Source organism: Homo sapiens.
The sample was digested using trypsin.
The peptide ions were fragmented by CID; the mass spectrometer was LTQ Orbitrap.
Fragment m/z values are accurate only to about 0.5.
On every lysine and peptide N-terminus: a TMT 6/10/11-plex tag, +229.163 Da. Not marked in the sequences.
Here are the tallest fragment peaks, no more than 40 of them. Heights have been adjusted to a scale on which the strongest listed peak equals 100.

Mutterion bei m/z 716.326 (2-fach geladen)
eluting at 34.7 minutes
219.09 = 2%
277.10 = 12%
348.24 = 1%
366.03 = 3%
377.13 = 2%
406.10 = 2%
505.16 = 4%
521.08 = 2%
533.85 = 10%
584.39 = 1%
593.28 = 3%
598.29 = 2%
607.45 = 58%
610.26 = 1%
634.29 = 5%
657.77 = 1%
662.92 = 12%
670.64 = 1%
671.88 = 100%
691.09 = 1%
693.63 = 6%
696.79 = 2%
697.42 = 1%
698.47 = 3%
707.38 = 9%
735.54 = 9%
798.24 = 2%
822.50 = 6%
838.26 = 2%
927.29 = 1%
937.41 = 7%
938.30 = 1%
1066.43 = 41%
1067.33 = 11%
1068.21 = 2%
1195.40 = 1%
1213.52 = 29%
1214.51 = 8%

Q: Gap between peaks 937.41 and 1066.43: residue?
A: Delta = 129.02; match: glutamate (E) (residue mass 129.04).

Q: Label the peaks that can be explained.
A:
y2 219.09
y3 366.03
y7 798.24
b2 505.16
b3 634.29
b5 822.50
b6 937.41
b7 1066.43
b8 1213.52
b6 M+1 938.30
b7 M+1 1067.33
b8 M+1 1214.51

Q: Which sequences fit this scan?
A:
  FQETSDEFEA | 0.99

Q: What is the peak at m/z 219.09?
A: At m/z 219.09: y2, corresponding to the last 2 residues (EA), charge 1+.